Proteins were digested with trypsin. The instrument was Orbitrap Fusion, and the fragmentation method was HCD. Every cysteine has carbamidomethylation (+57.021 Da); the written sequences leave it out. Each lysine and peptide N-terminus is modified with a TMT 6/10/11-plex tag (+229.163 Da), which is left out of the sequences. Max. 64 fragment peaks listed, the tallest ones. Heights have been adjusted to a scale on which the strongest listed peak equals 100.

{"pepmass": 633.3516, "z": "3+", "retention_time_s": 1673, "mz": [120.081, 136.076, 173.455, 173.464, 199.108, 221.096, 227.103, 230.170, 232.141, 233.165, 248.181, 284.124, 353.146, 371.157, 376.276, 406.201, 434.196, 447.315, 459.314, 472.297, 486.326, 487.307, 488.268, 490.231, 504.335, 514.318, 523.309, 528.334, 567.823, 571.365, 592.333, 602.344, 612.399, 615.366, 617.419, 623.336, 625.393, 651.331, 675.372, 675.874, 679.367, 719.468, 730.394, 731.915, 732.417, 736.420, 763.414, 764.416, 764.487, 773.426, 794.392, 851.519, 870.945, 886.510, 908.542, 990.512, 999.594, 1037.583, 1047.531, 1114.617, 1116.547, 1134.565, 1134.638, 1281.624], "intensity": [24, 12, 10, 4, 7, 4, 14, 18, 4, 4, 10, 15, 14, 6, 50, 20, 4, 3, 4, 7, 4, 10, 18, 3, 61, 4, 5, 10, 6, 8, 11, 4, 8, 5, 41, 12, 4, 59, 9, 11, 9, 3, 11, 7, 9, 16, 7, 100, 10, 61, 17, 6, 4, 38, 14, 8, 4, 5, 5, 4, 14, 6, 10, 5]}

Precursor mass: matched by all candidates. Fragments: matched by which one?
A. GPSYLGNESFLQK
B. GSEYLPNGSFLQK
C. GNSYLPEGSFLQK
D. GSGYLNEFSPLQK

Option C. The b and y ions that match come to 8 for A, 10 for B, 16 for C and 4 for D.

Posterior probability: 0.99
Interpreted peaks: 764.416 b(5) | 504.335 y(2) | 651.331 b(4) | 376.276 y(1) | 617.419 y(3) | 120.081 imm. F | 488.268 b(3) | 230.170 cleaved tag | 736.420 a(5) | 284.124 int. PEG | 227.103 int. PE | 908.542 y(6) | 1116.547 b(9)-H2O | 136.076 imm. Y | 623.336 a(4) | 1134.638 y(8) | 764.487 y(4) | 487.307 y(2)-NH3 | 990.512 b(7) | 199.108 int. PE-CO | 851.519 y(5) | 371.157 int. PEGS | 1134.565 b(9) | 567.823 y(8)++ | 1281.624 b(10) | 1037.583 y(7) | 1047.531 b(8) | 486.326 y(2)-H2O